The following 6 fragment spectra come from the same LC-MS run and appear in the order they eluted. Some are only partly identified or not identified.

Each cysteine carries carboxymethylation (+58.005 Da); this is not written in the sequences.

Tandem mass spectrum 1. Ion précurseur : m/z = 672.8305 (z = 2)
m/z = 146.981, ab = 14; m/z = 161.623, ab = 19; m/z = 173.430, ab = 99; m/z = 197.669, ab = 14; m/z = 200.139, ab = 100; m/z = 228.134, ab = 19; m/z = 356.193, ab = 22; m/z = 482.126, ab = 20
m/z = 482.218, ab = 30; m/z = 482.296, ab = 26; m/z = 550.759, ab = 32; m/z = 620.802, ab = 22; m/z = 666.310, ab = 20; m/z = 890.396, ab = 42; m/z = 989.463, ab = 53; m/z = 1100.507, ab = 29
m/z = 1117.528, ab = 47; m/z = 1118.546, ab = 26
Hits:
#1 NIQVSHQEFS[Formyl]K [0.35]
Fragment annotation: 200.139 a2, 228.134 b2, 356.193 b3, 550.759 y9-NH3²⁺, 666.310 y5, 890.396 y7, 989.463 y8, 1100.507 y9-NH3, 1117.528 y9

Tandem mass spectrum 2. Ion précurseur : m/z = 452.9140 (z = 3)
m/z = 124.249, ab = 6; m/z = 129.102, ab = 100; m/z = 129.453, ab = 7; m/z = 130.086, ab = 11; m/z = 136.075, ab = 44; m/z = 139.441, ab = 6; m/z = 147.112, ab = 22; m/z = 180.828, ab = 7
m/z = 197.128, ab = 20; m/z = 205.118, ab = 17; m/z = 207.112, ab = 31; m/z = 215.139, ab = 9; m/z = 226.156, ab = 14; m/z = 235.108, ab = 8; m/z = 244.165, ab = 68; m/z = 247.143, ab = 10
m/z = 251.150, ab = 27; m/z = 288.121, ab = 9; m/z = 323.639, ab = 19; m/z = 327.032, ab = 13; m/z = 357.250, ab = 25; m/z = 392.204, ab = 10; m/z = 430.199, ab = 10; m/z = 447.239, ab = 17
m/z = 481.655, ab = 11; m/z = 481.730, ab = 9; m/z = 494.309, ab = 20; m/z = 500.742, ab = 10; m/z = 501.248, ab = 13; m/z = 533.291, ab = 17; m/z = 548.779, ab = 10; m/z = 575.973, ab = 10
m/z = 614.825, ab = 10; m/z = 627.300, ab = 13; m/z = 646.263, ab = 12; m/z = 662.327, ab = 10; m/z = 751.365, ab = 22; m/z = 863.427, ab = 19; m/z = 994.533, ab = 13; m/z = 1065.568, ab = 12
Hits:
#1 KYASS[Formyl]ANLHLPK [0.45]
#2 KYAS[Formyl]SANLHLPK [0.45]
The fragments leave the site open.
Fragment annotation (best match): 129.102 y1-H2O, 130.086 y1-NH3, 136.075 imm. Y, 147.112 y1, 207.112 internal-YA-CO, 226.156 y2-H2O, 235.108 internal-YA, 244.165 y2, 251.150 internal-LH, 357.250 y3, 447.239 prec-NH3³⁺, 494.309 y4, 500.742 b9²⁺, 533.291 y10²⁺, 548.779 b10-NH3²⁺, 614.825 y11²⁺, 863.427 b8, 994.533 y9, 1065.568 y10

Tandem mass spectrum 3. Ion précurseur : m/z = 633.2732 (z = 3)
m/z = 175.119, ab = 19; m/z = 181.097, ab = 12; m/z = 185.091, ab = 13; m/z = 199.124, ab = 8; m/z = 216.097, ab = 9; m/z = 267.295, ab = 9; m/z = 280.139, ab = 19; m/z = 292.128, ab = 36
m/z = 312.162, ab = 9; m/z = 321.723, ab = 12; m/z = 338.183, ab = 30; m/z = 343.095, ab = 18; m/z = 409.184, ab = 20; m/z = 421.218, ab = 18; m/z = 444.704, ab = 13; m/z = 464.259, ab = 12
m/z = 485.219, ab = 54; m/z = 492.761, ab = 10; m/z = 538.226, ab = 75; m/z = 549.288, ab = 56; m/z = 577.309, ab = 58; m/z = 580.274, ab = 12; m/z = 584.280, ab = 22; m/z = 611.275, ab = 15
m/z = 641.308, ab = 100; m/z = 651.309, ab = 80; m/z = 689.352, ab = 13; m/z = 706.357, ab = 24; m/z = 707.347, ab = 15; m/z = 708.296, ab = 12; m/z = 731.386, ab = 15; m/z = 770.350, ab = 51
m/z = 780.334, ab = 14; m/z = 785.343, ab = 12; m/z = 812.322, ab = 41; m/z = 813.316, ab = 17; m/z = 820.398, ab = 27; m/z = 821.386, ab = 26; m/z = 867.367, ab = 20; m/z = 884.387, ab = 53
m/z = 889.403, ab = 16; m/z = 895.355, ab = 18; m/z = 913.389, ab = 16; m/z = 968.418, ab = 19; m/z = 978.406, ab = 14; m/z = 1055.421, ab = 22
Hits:
#1 AAHEEICTTNEGVM[Oxidation]YR [0.99]
Fragment annotation: 175.119 y1, 216.097 internal-TN, 280.139 b3, 338.183 y2, 409.184 b4, 421.218 y3-CH4SO, 485.219 y3, 538.226 b5, 577.309 y5-CH4SO, 584.280 y4, 641.308 y5, 651.309 b6, 706.357 y6-CH4SO, 770.350 y6, 812.322 b7, 820.398 y7-CH4SO, 867.367 y7-NH3, 884.387 y7, 895.355 b8-H2O, 968.418 y8-NH3

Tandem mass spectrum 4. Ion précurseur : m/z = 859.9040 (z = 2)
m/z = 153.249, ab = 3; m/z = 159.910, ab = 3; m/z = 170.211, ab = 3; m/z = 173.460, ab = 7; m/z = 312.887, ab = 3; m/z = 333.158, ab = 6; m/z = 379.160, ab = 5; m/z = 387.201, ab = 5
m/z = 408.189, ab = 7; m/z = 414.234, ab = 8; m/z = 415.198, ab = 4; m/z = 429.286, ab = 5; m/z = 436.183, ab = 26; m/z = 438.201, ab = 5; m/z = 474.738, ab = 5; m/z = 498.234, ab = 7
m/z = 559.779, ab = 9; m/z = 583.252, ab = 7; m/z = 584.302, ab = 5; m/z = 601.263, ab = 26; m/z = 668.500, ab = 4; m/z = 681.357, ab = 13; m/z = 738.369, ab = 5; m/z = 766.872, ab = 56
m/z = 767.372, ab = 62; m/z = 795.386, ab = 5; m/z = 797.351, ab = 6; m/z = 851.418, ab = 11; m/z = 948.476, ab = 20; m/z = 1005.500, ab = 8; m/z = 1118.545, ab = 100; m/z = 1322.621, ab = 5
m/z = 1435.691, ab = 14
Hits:
#1 EGPP[Oxidation]GFP[Oxidation]GPP[Oxidation]GPP[Oxidation]GPP[Oxidation]GK [0.70]
Fragment annotation: 379.160 b4-H2O, 414.234 y4, 415.198 internal-PP[Oxidation]GF, 436.183 b5-H2O, 438.201 internal-P[Oxidation]GPP[Oxidation]G, 474.738 y10²⁺, 559.779 y12²⁺, 583.252 b6-H2O, 584.302 y6, 601.263 b6, 681.357 y7, 738.369 y8, 766.872 y16²⁺, 767.372 y16²⁺ iso1, 795.386 y17²⁺, 851.418 y9, 948.476 y10, 1005.500 y11, 1118.545 y12, 1322.621 y14, 1435.691 y15

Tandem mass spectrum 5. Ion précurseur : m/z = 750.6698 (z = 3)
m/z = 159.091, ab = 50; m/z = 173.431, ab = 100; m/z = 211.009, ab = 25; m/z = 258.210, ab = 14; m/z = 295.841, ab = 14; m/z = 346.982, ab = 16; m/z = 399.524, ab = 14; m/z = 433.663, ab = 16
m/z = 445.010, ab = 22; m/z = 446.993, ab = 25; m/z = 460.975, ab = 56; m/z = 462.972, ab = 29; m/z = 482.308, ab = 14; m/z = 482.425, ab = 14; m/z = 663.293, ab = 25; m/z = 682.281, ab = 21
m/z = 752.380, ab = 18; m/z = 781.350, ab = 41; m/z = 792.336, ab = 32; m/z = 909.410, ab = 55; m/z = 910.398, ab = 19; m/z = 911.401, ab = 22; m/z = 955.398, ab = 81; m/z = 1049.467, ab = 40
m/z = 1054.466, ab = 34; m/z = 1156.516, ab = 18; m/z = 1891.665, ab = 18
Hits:
#1 VAHSDDGVQWTVYEEQGS[Formyl]SK [0.20]
#2 VAHSDDGVQWTVYEEQGSS[Formyl]K [0.20]
The fragments leave the site open.
Fragment annotation (best match): 159.091 imm. W, 663.293 y6, 682.281 b7, 781.350 b8, 792.336 y7, 909.410 b9, 955.398 y8, 1054.466 y9

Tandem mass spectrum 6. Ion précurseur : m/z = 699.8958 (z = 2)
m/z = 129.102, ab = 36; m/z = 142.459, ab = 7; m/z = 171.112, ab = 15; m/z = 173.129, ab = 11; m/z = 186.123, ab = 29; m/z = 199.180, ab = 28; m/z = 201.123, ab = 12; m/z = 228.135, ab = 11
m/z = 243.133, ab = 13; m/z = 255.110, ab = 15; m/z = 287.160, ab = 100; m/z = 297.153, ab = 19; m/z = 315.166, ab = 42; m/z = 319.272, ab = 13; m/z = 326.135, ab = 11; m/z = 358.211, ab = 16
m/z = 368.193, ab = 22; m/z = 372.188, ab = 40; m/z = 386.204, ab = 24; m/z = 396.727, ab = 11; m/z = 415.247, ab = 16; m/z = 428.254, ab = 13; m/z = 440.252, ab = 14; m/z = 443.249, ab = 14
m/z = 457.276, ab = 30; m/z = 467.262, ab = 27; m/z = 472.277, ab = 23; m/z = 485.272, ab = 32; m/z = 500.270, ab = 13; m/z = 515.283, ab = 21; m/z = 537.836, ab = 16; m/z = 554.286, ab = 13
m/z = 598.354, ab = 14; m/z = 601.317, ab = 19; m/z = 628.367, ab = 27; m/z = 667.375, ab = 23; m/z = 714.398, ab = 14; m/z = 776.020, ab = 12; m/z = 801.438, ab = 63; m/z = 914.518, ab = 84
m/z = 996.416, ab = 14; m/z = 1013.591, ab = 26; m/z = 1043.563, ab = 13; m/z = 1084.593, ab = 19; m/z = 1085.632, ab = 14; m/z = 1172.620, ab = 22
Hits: unidentified

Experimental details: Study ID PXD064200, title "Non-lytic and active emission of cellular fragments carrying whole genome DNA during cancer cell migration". The origin of the sample is Mus musculus. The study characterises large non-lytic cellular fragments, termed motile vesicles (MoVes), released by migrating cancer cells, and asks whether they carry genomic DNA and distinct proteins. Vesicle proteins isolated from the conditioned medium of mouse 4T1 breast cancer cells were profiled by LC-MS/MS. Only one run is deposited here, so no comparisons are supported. Digestion was done with trypsin. Instrument for these spectra: Orbitrap Fusion.